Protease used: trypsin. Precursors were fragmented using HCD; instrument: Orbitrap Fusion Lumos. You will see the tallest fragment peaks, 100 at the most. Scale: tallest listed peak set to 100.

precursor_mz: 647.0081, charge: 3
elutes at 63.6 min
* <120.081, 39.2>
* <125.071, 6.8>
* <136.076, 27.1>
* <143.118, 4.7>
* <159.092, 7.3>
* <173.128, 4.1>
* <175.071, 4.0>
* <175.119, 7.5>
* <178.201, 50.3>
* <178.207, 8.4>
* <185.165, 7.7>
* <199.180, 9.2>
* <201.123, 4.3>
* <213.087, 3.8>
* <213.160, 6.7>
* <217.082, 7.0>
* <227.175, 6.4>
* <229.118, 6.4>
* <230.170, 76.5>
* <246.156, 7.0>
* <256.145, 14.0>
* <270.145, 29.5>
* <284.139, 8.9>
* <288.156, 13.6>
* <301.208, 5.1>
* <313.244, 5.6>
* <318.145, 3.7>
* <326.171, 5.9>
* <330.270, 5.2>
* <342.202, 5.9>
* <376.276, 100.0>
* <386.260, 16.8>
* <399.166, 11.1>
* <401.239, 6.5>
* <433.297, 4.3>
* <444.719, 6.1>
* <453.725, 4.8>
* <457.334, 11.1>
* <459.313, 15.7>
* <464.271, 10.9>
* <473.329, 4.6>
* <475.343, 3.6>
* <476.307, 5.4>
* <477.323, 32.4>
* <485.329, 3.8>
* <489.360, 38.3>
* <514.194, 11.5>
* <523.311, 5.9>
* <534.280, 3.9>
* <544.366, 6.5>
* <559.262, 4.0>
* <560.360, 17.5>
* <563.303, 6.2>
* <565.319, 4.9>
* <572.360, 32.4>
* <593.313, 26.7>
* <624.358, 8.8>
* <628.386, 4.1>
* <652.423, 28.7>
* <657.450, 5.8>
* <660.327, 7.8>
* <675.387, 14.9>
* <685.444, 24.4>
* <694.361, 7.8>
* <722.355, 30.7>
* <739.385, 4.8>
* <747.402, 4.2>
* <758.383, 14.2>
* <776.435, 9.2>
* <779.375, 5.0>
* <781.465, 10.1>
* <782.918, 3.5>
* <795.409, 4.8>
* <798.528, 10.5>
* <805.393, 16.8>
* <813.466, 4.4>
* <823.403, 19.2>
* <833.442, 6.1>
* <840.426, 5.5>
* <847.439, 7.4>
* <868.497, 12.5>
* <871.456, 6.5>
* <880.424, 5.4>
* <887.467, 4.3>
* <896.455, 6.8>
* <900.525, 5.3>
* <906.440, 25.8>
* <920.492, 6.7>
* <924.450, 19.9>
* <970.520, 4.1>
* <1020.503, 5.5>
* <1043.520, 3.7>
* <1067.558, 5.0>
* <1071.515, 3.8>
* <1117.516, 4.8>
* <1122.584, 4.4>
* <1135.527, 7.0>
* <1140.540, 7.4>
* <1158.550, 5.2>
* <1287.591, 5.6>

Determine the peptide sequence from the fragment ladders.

From precursor m/z 647.0081 and charge 3+, the neutral mass comes to 1938.002 Da.

We read the y series from the C-terminus, starting from water plus a proton (19.018):
y1 376.276: +357.258 = K(+229.16)
y2 489.360: +113.084 = L/I
y3 652.423: +163.063 = Y
y4 781.465: +129.042 = E
y5 868.497: +87.032 = S
Interval from the last y ion to the full peptide (MH+): 1070.51 = residues not identified by this step

The b ions, taken from the N-terminus, build up from a proton (1.007):
b1 301.208: +300.201 = A with the terminal +229.16
b2 464.271: +163.063 = Y
b3 593.313: +129.042 = E
b4 722.355: +129.042 = E
b5 823.403: +101.048 = T
b6 924.450: +101.047 = T
b7 1071.515: +147.065 = F
b8 1158.550: +87.035 = S
b9 1287.591: +129.041 = E
Taking water and the last b ion from MH+ leaves 633.41 = residues not identified by this step

Peptide match [+229.1629]-AYEETTFSEYLK[+229.1629]; calc. mass 1938.003 Da. Telling L from I takes more than these masses.

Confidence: 99%
Fragment matches:
y1: 376.28
y2: 489.36
y3: 652.42
y4: 781.47
y5: 868.50
b1: 301.21
b2: 464.27
b3: 593.31
b4: 722.36
b5: 823.40
b6: 924.45
b7: 1071.52
b8: 1158.55
b9: 1287.59
b5-H2O: 805.39
b6-H2O: 906.44
b8-H2O: 1140.54
a3: 565.32
a4: 694.36
a5: 795.41
a6: 896.46
a7: 1043.52
immonium F: 120.08
immonium Y: 136.08
tag ion: 230.17